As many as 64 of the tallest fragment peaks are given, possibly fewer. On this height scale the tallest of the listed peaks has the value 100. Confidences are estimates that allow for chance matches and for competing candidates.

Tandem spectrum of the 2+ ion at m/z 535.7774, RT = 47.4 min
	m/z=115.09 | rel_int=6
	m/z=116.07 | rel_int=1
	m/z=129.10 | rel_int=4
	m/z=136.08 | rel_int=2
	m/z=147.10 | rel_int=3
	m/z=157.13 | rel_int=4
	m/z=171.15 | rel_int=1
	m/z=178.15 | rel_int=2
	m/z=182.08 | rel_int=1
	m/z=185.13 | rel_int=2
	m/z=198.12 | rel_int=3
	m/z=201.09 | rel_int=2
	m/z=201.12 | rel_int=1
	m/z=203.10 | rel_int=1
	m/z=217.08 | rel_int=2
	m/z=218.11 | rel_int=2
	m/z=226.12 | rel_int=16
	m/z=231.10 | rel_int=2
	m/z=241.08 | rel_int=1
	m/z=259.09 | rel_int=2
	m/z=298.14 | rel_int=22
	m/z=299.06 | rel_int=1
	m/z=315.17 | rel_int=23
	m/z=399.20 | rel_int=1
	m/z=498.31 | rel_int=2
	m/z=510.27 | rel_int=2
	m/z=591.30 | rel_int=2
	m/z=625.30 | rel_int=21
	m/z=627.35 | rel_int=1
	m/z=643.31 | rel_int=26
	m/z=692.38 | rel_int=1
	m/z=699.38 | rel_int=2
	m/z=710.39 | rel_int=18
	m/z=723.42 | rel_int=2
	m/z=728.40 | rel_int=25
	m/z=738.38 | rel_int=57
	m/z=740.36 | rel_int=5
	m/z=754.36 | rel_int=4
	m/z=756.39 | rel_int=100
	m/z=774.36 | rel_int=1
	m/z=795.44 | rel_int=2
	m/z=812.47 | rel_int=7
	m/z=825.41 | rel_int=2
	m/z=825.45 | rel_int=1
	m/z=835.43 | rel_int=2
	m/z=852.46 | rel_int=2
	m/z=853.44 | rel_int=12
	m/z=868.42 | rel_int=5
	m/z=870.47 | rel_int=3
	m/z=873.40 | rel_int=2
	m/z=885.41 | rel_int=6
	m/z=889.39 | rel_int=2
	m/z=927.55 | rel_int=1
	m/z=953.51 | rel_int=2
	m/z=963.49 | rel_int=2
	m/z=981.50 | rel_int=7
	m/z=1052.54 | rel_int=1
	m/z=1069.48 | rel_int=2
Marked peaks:
  198.12 internal-PQ-28
  201.09 y2-17
  218.11 y2
  226.12 internal-PQ
  231.10 a2
  241.08 b2-18
  259.09 b2
  298.14 y3-17
  315.17 y3
  498.31 internal-LRDI
  510.27 b4-18
  625.30 b5-18
  643.31 b5
  699.38 y6
  728.40 a6
  738.38 b6-18
  756.39 b6
  795.44 y7-17
  812.47 y7
  825.45 a7
  835.43 b7-18
  853.44 b7
  953.51 a8
  963.49 b8-18
  981.50 b8
Putative peptide: EELRDIPQA (firm, 99%)
PTMs: none | Chemical formula: C45H75N13O17 | Backbone bonds with an ion: 6 of 8 | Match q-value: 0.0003 | Species: Homo sapiens

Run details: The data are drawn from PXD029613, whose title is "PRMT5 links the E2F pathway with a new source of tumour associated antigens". Taxon: Homo sapiens. HLA class I complexes immunoprecipitated with W6/32 antibody, eluted with acetic acid, peptides separated on ProSwift RP-1S into two pooled fractions (even/odd), label-free, Orbitrap Fusion Lumos. No enzymatic digestion preceded the measurement of these peptides. Source instrument: Orbitrap Fusion Lumos.